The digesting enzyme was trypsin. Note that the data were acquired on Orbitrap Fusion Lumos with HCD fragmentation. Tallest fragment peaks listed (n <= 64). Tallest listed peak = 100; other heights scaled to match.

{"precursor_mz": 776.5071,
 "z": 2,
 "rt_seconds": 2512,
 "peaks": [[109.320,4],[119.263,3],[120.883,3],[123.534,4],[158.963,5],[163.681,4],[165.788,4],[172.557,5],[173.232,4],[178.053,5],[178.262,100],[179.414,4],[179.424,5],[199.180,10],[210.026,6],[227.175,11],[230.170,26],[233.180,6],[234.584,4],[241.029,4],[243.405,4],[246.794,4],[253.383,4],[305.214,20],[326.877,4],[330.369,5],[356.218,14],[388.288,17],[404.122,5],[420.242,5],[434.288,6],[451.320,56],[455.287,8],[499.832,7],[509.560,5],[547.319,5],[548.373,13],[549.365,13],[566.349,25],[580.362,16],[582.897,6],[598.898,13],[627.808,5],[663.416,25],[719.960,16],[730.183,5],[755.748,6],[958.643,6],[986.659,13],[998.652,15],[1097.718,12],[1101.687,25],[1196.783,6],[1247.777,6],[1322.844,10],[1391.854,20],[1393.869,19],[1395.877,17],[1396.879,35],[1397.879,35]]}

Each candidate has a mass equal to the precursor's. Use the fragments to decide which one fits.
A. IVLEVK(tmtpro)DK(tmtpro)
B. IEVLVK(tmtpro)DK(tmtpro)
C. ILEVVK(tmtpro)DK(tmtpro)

(C)
Totals of matched b and y ions: 9 for A, 9 for B and 14 for C.

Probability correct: 99%
Interpreted peaks:
451.320 y(1)
566.349 y(2)
998.652 y(3)
1097.718 y(4)
549.365 y(4) 2+
1196.783 y(5)
598.898 y(5) 2+
663.416 y(6) 2+
719.960 y(7) 2+
227.175 b(2)
356.218 b(3)
455.287 b(4)
986.659 b(6)
1101.687 b(7)
199.180 a(2)
305.214 whole tag